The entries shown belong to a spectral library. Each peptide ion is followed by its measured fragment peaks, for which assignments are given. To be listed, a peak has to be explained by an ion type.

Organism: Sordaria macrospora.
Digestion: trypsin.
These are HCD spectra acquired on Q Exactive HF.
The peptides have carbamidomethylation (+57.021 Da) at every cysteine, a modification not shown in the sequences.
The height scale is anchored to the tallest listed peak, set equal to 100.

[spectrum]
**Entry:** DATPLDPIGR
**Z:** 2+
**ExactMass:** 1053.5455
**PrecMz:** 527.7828
# mz  Abund %  Annotation
74.061  11  imm(T)
86.097  18  imm(L/I)
159.077  31  a2
171.114  2  IG internal
175.120  11  y1
181.098  4  TP-H2O internal
183.150  29  PL-CO internal
187.072  36  b2
199.108  1  TP internal
211.145  14  PL internal
232.141  3  y2
260.124  2  a3
270.110  2  b3-H2O
288.119  10  b3
326.172  17  PLD internal
384.225  5  y7^2
424.266  2  y4-H2O
425.252  5  y4-NH3
442.278  100  y4
557.307  31  y5
670.392  14  y6
767.443  43  y7
Posterior probability: 0.99

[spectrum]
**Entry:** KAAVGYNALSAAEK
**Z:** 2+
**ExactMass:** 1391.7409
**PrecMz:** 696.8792
# mz  Abund %  Annotation
101.108  8  a1
129.103  100  y1-H2O
130.086  11  y1-NH3
147.113  30  y1
183.113  6  b2-NH3
200.140  7  b2
254.152  17  b3-NH3
258.145  20  y2-H2O
271.176  22  b3
276.155  18  y2
342.249  22  a4
347.193  20  y3
370.246  10  b4
418.229  11  y4
505.262  27  y5
618.348  11  y6
689.376  5  y7
775.411  7  b8
803.418  7  y8
957.509  6  b10-H2O
966.494  8  y9
1023.510  66  y10
1122.571  24  y11
1193.607  23  y12
1246.634  6  b13
1264.641  9  y13
Posterior probability: 0.99

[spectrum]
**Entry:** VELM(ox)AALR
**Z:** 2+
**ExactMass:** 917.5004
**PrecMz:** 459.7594
# mz  Abund %  Annotation
72.082  90  imm(V)
84.045  21  imm(E-H2O)
86.097  100  imm(L/I)
102.056  19  imm(E)
175.120  30  y1
201.124  44  a2
229.119  31  b2
288.204  6  y2
289.164  5  y5^2
342.202  4  b3
430.277  24  y4
513.316  18  y5-CH4SO
577.311  7  y5
626.396  23  y6-CH4SO
690.396  13  y6
755.444  6  y7-CH4SO
Posterior probability: 0.99

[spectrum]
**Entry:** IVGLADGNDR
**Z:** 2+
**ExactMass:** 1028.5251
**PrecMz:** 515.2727
# mz  Abund %  Annotation
72.082  27  imm(V)
86.097  100  imm(L/I)
129.103  8  VG-CO internal
143.118  9  GL-CO internal
157.098  3  VG internal
171.113  3  GL internal
175.119  25  y1
185.165  70  a2
213.160  18  b2
270.181  23  b3
273.120  2  y2-NH3
461.211  36  y4
576.237  9  y5
647.276  21  y6
760.357  4  y7
817.381  45  y8
916.440  7  y9
Posterior probability: 0.99